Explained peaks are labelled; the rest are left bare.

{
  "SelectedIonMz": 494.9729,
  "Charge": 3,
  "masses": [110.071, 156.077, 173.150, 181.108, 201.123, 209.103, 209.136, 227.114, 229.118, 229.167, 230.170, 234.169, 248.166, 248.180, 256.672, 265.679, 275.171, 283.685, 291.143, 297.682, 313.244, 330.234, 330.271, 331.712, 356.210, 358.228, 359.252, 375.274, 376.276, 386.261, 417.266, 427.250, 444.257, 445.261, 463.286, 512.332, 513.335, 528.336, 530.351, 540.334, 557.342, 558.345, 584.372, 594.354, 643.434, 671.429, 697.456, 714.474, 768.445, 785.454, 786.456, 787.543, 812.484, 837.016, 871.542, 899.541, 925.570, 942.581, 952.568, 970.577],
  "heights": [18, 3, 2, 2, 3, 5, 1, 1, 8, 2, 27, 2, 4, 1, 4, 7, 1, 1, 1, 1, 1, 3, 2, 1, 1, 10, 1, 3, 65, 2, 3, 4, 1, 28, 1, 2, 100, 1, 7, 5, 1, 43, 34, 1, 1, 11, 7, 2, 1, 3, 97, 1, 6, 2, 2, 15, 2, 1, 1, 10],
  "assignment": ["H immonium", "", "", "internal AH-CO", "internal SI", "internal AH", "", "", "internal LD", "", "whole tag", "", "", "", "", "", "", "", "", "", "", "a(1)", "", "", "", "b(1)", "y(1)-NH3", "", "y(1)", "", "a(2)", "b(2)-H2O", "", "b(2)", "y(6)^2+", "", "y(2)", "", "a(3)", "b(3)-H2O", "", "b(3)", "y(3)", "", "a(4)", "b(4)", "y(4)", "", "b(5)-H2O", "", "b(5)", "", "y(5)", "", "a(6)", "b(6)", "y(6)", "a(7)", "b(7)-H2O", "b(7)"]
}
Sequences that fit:
1. (tmt)-QSILDLAHK(tmt) (0.99)
Formula: C61[13C]8H117N15[15N]2O18
Calculated mass: 1481.8972 Da
Precursor error: -0.2 ppm
Intensity explained: 90%
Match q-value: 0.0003
Protein: Branched-chain-amino-acid aminotransferase (BCAT1, A0A8C0RPA1)
Residues: 363-371
Protein's organism: Canis lupus
Order taken from the database: none

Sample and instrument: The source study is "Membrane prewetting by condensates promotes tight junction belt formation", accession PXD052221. The analysed material came from Canis lupus familiaris. Sample conditions: strain: MDCK-II. Proteins were digested with trypsin. Which instrument? Orbitrap Fusion Lumos.